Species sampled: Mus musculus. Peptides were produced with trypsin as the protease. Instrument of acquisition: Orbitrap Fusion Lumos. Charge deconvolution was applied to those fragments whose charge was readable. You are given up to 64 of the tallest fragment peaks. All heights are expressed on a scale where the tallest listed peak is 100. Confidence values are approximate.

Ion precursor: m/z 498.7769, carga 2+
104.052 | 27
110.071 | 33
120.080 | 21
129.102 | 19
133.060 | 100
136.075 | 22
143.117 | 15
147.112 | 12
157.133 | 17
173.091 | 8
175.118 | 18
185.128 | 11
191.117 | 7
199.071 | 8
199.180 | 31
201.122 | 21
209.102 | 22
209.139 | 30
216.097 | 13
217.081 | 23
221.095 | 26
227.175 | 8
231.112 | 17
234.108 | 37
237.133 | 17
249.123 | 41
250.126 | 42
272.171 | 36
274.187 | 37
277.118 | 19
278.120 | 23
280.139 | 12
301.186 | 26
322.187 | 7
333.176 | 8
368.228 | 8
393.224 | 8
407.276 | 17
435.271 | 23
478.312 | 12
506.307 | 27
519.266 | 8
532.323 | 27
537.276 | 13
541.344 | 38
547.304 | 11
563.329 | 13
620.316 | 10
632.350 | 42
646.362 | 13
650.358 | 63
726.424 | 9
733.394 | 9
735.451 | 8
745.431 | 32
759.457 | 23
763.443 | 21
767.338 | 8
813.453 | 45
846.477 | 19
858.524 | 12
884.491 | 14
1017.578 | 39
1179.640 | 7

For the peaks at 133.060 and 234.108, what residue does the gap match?
Gap: 101.048 | Match: threonine (T) | Residue mass: 101.048

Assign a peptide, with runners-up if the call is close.
1. LIAHAGSLTN - secure

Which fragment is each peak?
y_1 (133.060), y_2 (234.108), b_2 (227.175), b_4 (435.271), b_5 (506.307), b_6 (563.329), b_7 (650.358), b_8 (763.443), y_2-18 (216.097), y_2-17 (217.081), b_7-18 (632.350), b_8-18 (745.431), b_9-18 (846.477), a_2 (199.180), a_4 (407.276), a_5 (478.312), a_8 (735.451), internal AHA (280.139), internal IAH (322.187), internal IAHA (393.224), imm H (110.071)

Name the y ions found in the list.
y1 and y2.

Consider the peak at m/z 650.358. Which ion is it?
Peak m/z 650.358 -> b_7: the first 7 residues (LIAHAGS), charge 1+.

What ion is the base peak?
m/z 133.060 is labelled y_1, which refers to the last residue (N), charge 1+.

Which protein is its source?
Nucleolar protein 56 (Nop56, Q9D6Z1), residues 308 to 317.